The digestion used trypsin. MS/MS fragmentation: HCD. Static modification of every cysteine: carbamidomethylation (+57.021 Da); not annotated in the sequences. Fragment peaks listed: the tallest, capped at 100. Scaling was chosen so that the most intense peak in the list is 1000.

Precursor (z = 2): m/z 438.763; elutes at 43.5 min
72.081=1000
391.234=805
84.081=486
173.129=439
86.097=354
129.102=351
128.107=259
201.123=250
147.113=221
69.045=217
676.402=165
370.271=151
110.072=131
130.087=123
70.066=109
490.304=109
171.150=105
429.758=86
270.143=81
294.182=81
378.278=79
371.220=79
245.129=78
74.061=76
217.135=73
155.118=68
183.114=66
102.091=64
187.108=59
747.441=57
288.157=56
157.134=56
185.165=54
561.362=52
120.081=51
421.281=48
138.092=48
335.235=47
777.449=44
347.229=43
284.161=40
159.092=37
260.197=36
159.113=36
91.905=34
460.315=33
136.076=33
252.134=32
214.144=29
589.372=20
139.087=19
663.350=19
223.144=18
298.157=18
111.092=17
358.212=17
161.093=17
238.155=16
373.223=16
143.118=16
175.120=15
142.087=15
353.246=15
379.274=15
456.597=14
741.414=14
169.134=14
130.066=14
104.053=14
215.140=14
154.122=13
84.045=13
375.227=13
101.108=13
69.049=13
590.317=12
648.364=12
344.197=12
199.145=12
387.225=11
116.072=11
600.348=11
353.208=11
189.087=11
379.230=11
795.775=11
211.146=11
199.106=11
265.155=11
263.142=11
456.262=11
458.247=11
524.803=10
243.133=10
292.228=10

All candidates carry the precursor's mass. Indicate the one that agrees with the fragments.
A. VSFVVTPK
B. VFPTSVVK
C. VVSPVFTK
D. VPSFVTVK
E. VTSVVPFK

(E)
b and y ions matched: 3 for A, 3 for B, 3 for C, 4 for D and 10 for E.

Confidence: very high
What each peak is:
  70.066 immonium P
  72.081 immonium V
  74.061 immonium T
  84.081 immonium K-NH3
  101.108 immonium K
  120.081 immonium F
  129.102 y1-H2O
  130.087 y1-NH3
  147.113 y1
  159.113 int(SV-CO)
  161.093 int(TS-CO)
  171.150 int(VV-CO)
  173.129 a2
  183.114 b2-H2O
  187.108 int(SV)
  189.087 int(TS)
  199.145 int(VV)
  201.123 b2
  217.135 int(PF-CO)
  245.129 int(PF)
  270.143 b3-H2O
  288.157 b3
  294.182 y2
  344.197 int(VPF)
  373.223 y3-H2O
  387.225 b4
  391.234 y3
  429.758 p-H2O^2
  490.304 y4
  589.372 y5
  676.402 y6
  777.449 y7